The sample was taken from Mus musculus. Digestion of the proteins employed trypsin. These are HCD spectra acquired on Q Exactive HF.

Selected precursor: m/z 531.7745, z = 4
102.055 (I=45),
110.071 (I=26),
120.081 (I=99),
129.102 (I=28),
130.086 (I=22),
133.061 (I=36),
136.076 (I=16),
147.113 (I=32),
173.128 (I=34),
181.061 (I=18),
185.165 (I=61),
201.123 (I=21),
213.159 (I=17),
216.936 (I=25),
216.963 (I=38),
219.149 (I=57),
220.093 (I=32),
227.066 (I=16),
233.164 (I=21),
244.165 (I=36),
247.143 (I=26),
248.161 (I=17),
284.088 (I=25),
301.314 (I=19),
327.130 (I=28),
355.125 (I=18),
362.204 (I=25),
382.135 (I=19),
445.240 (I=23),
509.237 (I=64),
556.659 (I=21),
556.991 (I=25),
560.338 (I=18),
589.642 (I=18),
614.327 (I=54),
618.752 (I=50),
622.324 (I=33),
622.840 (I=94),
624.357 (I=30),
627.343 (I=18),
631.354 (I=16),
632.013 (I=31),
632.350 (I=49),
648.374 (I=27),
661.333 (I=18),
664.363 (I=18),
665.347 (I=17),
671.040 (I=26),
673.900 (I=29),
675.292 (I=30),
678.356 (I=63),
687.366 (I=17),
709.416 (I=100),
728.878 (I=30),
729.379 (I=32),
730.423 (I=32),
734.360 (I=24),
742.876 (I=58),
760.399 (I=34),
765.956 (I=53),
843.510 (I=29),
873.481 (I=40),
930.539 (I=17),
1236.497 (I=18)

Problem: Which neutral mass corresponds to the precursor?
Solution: Taking the proton mass 1.00728 off the m/z and then multiplying by 4 gives 2123.069 Da.

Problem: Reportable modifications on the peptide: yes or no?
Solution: Yes, it is modified: oxidation on M14.

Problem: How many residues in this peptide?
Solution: Residue count: 17.

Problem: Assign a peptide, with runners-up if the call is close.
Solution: EDLARLLRDYQELM(+15.99)NTK (near certain, 99%)

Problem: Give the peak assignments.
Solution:
  102.055 a1
  129.102 y1-H2O
  130.086 y1-NH3
  136.076 immonium Y
  147.113 y1
  227.066 b2-H2O
  248.161 y2
  362.204 y3
  445.240 y4-CH4SO
  509.237 y4
  589.642 y14^3
  614.327 b10-H2O^2
  622.324 y5
  627.343 y15^3
  678.356 b11-H2O^2
  687.366 b11^2
  742.876 b12-H2O^2

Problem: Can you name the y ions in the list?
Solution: y1, y2, y3, y4, y5, y14 and y15.

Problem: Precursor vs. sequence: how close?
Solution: Since the calculated m/z is 531.7743, the error works out to +0.4 ppm.

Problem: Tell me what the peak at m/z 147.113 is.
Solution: You are looking at y1 at m/z 147.113, which corresponds to the last residue (K), charge 1+.

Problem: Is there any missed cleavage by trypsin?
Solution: Missed sites: 2, after R5 and R8.